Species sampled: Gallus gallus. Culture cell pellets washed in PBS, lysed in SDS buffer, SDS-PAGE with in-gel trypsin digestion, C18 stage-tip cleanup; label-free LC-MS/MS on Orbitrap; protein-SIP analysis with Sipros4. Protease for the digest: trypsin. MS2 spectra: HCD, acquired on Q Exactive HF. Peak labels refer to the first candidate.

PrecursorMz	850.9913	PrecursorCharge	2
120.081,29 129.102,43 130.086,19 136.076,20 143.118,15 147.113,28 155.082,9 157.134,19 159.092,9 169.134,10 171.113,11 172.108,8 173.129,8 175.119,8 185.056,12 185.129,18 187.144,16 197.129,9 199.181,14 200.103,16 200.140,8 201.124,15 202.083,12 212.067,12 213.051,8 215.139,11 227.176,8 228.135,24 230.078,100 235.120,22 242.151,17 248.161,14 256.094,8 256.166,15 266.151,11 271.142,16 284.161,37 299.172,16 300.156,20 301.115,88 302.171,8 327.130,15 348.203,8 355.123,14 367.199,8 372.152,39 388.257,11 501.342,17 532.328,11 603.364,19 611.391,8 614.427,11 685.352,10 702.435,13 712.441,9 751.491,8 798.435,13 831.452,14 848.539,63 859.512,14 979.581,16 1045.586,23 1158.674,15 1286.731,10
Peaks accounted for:
147.113	y1 +K
248.161	y2 +T
611.391	y5 +HLI
712.441	y6 +T
859.512	y7 +F
1045.586	y8 +W
1158.674	y9 +L
1286.731	y10 +Q
201.124	b2 +LS
302.171	b3 +T
129.102	y1-18
130.086	y1-17
284.161	b3-18
173.129	a2
120.081	imm(F)
159.092	imm(W)
Rank 1: LSTIQLWFTHLITK (confidence 99%)
PTMs: none
Chemical formula: C82H129N19O20
Calculated monoisotopic mass: 1699.9661 Da
Precursor error: +1.1 ppm
Matched intensity: 25%
Backbone bonds with an ion: 10 of 13
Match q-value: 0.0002
Residues whose order the peaks leave open: L1-S2, H10-I12